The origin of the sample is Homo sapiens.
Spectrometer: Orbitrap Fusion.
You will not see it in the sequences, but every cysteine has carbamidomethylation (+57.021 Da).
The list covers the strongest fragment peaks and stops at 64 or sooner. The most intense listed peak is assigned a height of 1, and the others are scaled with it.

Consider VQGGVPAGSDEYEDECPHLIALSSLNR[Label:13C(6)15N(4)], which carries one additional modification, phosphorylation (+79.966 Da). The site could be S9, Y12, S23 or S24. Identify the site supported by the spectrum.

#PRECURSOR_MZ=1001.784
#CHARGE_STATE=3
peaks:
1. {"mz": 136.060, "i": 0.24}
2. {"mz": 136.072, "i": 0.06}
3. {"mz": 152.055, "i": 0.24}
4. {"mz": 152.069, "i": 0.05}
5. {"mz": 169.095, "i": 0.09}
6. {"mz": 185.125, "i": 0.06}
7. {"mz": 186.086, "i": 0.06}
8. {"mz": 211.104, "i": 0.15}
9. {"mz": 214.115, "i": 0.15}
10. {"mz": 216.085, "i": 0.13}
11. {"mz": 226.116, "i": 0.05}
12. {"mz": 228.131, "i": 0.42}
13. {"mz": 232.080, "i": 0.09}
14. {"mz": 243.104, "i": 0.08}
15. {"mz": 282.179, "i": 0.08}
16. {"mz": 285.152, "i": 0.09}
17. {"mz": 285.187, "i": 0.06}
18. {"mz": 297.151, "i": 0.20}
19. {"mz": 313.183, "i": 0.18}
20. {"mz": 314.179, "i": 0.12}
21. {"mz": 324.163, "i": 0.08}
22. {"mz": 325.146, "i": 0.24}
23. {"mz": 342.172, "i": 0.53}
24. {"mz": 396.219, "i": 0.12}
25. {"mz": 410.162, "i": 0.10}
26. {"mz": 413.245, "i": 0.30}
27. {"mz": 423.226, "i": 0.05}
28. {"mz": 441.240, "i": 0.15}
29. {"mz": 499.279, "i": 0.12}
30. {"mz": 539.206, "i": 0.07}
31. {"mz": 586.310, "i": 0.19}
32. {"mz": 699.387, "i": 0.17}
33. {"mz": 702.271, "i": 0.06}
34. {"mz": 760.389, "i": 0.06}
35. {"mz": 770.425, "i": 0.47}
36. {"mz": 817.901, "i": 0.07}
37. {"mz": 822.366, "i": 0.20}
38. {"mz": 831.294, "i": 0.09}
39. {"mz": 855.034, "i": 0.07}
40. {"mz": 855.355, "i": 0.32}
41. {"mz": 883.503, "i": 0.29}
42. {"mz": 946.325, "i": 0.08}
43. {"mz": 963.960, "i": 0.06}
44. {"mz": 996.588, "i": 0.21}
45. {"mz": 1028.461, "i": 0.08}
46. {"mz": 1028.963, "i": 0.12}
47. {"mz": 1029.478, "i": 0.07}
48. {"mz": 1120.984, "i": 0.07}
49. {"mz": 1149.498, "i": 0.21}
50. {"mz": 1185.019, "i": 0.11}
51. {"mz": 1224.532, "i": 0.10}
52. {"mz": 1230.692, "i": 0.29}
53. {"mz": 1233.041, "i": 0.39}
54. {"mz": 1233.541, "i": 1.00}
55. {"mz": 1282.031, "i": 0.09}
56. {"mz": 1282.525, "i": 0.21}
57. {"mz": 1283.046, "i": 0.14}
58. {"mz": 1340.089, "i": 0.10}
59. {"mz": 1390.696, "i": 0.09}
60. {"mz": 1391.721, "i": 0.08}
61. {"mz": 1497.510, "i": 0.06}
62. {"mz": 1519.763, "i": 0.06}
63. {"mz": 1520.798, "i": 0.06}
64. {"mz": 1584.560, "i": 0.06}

S9, not Y12, is consistent with y16++ at 963.960 and y17++ at 1028.461. Agreement with y7 at 770.425, y8 at 883.503 and y11 at 1230.692 is found for S9 but not for S23. With the modification on S9 there is a fit to y7 at 770.425, y8 at 883.503 and y11 at 1230.692; with it on S24 there is not. Modified at S9: VQGGVPAGS[Phospho]DEYEDECPHLIALSSLNR[Label:13C(6)15N(4)].

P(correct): 99%
Peaks accounted for:
1233.541 → y21++
342.172 → b4
770.425 → y7
228.131 → b2
1233.041 → y22-H3PO4++
413.245 → a5
883.503 → y8
1230.692 → y11
325.146 → b4-NH3
996.588 → y9
1282.525 → y22++ isotope
586.310 → y5
699.387 → y6
441.240 → b5
214.115 → internal GGV
211.104 → b2-NH3
1283.046 → y22++ 2nd isotope
314.179 → a4
499.279 → y4
1028.963 → y17++ isotope
1224.532 → y21-H2O++
1390.696 → y12
1282.031 → y22++
169.095 → internal PA
285.152 → b3
243.104 → internal QGG
324.163 → b4-H2O
1391.721 → y12 isotope
1028.461 → y17++
1029.478 → y17++ 2nd isotope
817.901 → y14++
186.086 → internal QG
963.960 → y16++
1519.763 → y13
136.072 → Imm-Y
760.389 → y13++
185.125 → y1
423.226 → b5-H2O
226.116 → internal PAG